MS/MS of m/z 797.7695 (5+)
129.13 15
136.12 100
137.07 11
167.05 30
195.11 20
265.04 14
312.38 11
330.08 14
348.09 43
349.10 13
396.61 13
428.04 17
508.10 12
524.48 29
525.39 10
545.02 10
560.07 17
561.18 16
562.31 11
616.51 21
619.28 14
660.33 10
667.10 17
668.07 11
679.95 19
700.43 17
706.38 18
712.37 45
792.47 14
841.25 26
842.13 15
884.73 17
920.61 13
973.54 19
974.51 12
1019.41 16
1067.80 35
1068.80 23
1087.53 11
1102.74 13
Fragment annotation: no ion series assigned
Peptide call: unassigned

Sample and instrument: The sample originates from Mus musculus. Recorded on Orbitrap Fusion Lumos. Fragment tolerance: 0.5 m/z.